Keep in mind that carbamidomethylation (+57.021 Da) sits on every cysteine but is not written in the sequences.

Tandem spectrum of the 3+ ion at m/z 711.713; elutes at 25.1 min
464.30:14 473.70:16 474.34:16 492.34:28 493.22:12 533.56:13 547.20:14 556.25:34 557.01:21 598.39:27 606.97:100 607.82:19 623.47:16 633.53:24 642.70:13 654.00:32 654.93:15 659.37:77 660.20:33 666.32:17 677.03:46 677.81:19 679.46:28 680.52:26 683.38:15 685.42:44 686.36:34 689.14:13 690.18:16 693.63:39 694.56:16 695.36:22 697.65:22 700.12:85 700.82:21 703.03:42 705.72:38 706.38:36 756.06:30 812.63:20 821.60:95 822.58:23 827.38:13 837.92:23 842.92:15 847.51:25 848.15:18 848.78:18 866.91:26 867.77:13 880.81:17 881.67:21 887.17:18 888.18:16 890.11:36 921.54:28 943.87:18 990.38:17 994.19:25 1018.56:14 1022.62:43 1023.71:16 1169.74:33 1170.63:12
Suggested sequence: PGSIHPHTHFTAQVYVLTK
Match confidence: 0.99
Modified residues: none
Elemental formula: C99H149N27O26
Monoisotopic mass: 2132.1167 Da
Matched intensity: 42%
Bond coverage: 14 of 18
Assignments: 606.97 [b11++], 821.60 [y14++], 1022.62 [y9], 705.72 [p-H2O+++], 706.38 [b13++], 890.11 [y15++], 556.25 [b10++], 1169.74 [y10], 654.00 [y11++], 756.06 [b14++], 492.34 [b5], 921.54 [y8], 994.19 [b18++], 633.53 [b12-H2O++], 887.17 [b16++], 943.87 [b17++], 990.38 [y17++], 1023.71 [y9 iso1], 623.47 [y5], 1018.56 [y18++], 642.70 [b12++], 827.38 [b8], 493.22 [b5 iso1], 1170.63 [y10 iso1]

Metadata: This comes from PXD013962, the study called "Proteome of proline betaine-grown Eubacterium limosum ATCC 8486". Origin (species): Eubacterium limosum. The digest was prepared with trypsin. Spectra were acquired on Orbitrap Fusion. Fragment masses are of low resolution, good to about 0.5 m/z.